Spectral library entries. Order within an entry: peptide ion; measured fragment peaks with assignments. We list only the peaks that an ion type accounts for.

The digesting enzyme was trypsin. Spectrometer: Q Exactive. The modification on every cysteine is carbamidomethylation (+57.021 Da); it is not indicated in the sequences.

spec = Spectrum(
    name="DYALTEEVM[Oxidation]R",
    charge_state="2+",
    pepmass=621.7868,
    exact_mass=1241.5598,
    masses=[157.132, 158.091, 175.118, 185.128, 187.143, 197.127, 201.122, 203.101, 213.086, 215.138, 229.116, 231.097, 247.107, 251.101, 279.096, 286.174, 322.151, 350.132, 357.220, 360.136, 404.197, 421.221, 486.266, 550.261, 615.304, 679.302, 716.352, 780.352, 829.437, 893.439, 900.472, 964.468],
    heights=[7, 2, 15, 2, 8, 2, 2, 2, 2, 7, 5, 2, 2, 100, 74, 2, 1, 45, 5, 2, 2, 3, 9, 10, 12, 13, 44, 37, 26, 15, 22, 14],
    assignment=["internal AL-CO", "y1-NH3", "y1", "internal AL", "internal LT-CO", "internal LT-H2O", "internal EV-CO", "internal TE-CO", "internal TE-H2O", "internal LT", "internal EV", "internal TE", "internal VM[Oxidation]", "a2", "b2", "internal ALT", "y2", "b3", "y3-CH4SO", "internal TEE", "y3-NH3", "y3", "y4-CH4SO", "y4", "y5-CH4SO", "y5", "y6-CH4SO", "y6", "y7-CH4SO", "y7", "y8-CH4SO", "y8"]
)
Probability correct: 99%

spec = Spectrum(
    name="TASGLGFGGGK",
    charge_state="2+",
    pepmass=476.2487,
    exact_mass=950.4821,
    masses=[173.091, 187.107, 204.133, 261.155, 299.134, 318.176, 465.247, 522.266, 635.349, 692.368, 761.391, 779.402, 850.436],
    heights=[65, 8, 12, 26, 9, 52, 22, 78, 17, 52, 9, 100, 7],
    assignment=["b2", "y2-NH3", "y2", "y3", "b4-H2O", "y4", "y5", "y6", "y7", "y8", "y9-H2O", "y9", "y10"]
)
Probability correct: 99%